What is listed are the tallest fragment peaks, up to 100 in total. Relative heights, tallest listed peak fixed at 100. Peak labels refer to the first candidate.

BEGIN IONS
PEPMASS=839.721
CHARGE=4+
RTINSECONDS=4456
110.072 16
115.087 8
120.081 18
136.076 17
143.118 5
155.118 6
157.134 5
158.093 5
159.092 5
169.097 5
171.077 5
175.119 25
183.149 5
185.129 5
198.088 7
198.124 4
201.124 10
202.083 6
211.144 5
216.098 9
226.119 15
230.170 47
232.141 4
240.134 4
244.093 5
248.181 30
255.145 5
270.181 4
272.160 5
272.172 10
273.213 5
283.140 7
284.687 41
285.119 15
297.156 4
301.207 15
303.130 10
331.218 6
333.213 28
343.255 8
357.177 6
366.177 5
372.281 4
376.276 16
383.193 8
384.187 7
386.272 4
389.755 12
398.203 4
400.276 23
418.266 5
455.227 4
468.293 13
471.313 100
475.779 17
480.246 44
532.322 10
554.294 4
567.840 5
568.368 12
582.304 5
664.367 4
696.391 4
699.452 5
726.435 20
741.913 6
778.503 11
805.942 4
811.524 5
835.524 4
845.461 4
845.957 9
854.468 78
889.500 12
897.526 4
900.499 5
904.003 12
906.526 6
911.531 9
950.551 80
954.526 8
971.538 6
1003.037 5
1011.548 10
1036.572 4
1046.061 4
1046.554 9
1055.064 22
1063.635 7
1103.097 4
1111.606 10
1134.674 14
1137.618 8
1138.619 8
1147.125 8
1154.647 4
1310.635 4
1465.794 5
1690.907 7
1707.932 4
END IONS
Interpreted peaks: 175.119 y1; 272.172 y2; 468.293 y4; 906.526 y8; 1154.647 y10; 741.913 y14^2+; 805.942 y15^2+; 1707.932 y16; 854.468 y16^2+; 904.003 y17^2+; 954.526 y18^2+; 1011.548 y19^2+; 1055.064 y20^2+; 1111.606 y21^2+; 1147.125 y22^2+; 301.207 b1; 400.276 b2; 471.313 b3; 568.368 b4; 778.503 b6; 835.524 b7; 950.551 b8; 1063.635 b9; 1134.674 b10; 158.093 y1-17; 255.145 y2-17; 889.500 y8-17; 1036.572 y9-17; 1137.618 y10-17; 1465.794 y14-17; 1690.907 y16-17; 845.461 y16-18^2+; 845.957 y16-17^2+; 1003.037 y19-17^2+; 1046.061 y20-18^2+; 1046.554 y20-17^2+; 1103.097 y21-17^2+; 1138.619 y22-17^2+; 273.213 a1; 372.281 a2; 157.134 internal-IA-28; 169.097 internal-AP; 183.149 internal-PL-28; 185.129 internal-IA; 198.088 internal-NT-18; 198.124 internal-PQ-28; 201.124 internal-IS; 202.083 internal-SN; 211.144 internal-PL; 216.098 internal-NT; 226.119 internal-PQ; 272.160 internal-AIS; 283.140 internal-PQG; 285.119 internal-SNT-18; 303.130 internal-SNT; 357.177 internal-GDIA; 383.193 internal-PLGD; 384.187 internal-PQGT; 455.227 internal-PQGTA; 480.246 internal-PPLGD; 554.294 internal-PQGTAV; 120.081 imm(F); 230.170 whole tag
Best match: [+229.1629]-AVAPPLGDIAISNTVPQGTAVTFPNARPVPR - very high, 99%
Modified residues: a TMT 6/10/11-plex tag on the N-terminus
Monoisotopic mass: 3354.8615 Da
Bond coverage: 21 of 30

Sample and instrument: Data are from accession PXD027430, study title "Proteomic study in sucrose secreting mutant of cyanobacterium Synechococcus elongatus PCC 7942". In terms of species, the sample is from Synechococcus elongatus PCC 7942 = FACHB-805. Experimental condition: strain: PCC 7942. For digestion, trypsin was used. Instrument: Q Exactive HF.